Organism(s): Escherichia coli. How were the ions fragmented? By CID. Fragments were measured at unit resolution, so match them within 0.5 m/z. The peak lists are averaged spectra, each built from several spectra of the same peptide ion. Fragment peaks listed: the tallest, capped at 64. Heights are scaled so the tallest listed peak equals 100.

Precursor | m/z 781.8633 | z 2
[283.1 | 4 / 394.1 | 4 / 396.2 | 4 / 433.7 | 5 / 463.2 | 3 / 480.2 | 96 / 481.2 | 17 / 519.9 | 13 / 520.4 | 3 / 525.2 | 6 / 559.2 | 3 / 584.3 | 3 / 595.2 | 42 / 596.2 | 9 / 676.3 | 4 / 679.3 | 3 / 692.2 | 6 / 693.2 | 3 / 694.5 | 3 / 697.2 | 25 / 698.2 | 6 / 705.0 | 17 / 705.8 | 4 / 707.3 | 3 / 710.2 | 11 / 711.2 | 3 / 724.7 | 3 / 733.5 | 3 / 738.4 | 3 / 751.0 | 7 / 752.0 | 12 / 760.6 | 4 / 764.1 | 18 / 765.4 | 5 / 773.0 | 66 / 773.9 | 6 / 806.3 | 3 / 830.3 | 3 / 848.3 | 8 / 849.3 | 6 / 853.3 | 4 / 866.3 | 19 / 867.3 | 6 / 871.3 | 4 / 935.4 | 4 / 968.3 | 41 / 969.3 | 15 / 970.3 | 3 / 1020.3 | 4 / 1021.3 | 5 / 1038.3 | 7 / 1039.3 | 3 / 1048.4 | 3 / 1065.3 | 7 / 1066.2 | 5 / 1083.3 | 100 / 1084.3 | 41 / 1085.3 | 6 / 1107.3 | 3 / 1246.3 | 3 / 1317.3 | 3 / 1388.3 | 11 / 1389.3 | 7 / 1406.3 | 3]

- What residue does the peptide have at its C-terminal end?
  Arginine (R).

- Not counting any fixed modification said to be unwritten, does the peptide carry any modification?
  None.

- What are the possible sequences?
  1) PGGAIEGDRDDYAAR, probability 0.99

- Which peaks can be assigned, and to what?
  b11	1083.3
y4	480.2
precursor-H2O 2+	773.0
y5	595.2
b10	968.3
b11 iso1	1084.3
b8	697.2
y7	866.3
y4 iso1	481.2
y13 2+	705.0
b10 iso1	969.3
y9 2+	519.9
y6	710.2
y5 iso1	596.2
y7-H2O	848.3
y9	1038.3
b11-H2O	1065.3
y7 iso1	867.3
b6	525.2
y6-H2O	692.2
b8 iso1	698.2
b11-H2O iso1	1066.2
y7 2+	433.7
y9-NH3	1021.3
b4	283.1
y9-H2O	1020.3
y12 2+	676.3
b5	396.2
b9	853.3
y4-NH3	463.2
b8-H2O	679.3
y9 iso1	1039.3
y6 iso1	711.2
b12	1246.3
y10 2+	584.3

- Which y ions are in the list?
  y4, y5, y6, y7, y9, y10, y12 and y13.

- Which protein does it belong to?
  Aerobic glycerol-3-phosphate dehydrogenase (glpD, P13035), residues 387 to 401.

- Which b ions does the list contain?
  b4, b5, b6, b8, b9, b10, b11 and b12.

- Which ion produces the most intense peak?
  Identity of m/z 1083.3: b11 - the first 11 residues (PGGAIEGDRDD), charge 1+.